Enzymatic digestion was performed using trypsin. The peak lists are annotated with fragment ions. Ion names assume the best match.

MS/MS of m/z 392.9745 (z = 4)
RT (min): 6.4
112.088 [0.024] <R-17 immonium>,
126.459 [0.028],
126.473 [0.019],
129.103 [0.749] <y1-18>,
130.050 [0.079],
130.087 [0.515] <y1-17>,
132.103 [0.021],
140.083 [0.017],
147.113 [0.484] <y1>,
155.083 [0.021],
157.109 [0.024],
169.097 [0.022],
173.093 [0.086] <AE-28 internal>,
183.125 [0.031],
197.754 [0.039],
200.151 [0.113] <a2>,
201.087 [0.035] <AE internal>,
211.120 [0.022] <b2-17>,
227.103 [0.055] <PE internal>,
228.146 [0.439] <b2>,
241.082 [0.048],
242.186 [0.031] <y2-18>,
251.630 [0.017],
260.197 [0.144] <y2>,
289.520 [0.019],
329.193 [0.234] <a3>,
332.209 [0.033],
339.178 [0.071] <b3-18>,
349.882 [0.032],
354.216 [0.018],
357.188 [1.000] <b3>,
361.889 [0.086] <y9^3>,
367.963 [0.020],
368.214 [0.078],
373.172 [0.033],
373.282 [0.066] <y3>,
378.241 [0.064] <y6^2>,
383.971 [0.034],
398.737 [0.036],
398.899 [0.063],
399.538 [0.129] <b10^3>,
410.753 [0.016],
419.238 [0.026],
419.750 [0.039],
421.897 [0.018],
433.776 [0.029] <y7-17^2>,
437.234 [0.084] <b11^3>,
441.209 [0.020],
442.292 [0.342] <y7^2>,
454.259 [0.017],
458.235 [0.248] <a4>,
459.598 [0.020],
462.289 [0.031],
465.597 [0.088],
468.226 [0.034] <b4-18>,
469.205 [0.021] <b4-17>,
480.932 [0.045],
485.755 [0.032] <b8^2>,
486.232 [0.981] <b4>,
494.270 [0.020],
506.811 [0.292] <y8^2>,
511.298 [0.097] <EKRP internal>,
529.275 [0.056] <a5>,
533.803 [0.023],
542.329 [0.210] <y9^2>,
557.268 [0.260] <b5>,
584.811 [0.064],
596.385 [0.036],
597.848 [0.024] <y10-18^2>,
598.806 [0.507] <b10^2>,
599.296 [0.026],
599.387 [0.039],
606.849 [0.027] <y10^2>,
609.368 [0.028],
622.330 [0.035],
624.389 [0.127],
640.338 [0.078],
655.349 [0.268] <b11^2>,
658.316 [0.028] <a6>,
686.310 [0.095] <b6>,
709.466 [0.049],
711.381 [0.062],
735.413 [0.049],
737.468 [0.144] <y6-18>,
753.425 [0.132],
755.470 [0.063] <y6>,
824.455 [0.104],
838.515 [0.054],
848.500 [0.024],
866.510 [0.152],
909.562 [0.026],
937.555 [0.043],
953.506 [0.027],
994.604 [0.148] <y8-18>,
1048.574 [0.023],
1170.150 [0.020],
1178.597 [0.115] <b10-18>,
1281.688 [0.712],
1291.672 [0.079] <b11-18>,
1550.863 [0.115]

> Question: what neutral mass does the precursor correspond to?
1567.869 Da; that is (m/z − 1.00728) times 4.

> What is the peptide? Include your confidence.
#1 RAEEAEKRPEILK, probability 99%